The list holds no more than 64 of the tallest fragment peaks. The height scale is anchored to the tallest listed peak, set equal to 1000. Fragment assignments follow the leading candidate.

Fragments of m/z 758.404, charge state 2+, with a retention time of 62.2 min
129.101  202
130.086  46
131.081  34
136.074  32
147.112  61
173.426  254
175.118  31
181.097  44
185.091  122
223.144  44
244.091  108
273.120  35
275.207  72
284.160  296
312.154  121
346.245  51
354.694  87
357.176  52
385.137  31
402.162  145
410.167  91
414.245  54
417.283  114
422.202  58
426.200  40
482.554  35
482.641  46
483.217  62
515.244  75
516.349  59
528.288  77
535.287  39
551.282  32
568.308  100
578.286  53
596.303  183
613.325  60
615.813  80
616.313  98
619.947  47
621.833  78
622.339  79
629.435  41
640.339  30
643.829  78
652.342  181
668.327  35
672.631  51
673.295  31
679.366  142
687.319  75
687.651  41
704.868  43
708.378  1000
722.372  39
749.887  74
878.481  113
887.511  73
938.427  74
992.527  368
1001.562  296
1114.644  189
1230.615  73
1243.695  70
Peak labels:
y9 1001.562
y1-H2O 129.101
y10 1114.644
b4 402.162
y12^2+ 679.366
y4 417.283
y11^2+ 622.339
b5 515.244
parent-NH3^2+ 749.887
y8 887.511
y2 275.207
y11 1243.695
y1 147.112
y5 516.349
int NEL 357.176
y3 346.245
y1-NH3 130.086
y6 629.435
b3 273.120
a2 131.081
b4-NH3 385.137
Peptide call: SANELNEELVAAKK
Confidence in the match: high
Molecular formula: C64H110N18O24
Monoisotopic mass: 1514.7940 Da
Matched intensity: 30%
Backbone bonds with an ion: 11 of 13
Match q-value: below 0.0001
From protein: Large ribosomal subunit protein uL29 (rpmC, A0A3E2V8C9)
Taxon: Enterocloster citroniae
Order taken from the database: S1-A2

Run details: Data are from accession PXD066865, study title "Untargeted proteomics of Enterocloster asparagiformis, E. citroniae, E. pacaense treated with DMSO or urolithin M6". The digestion used trypsin. Instrument of acquisition: Orbitrap Fusion.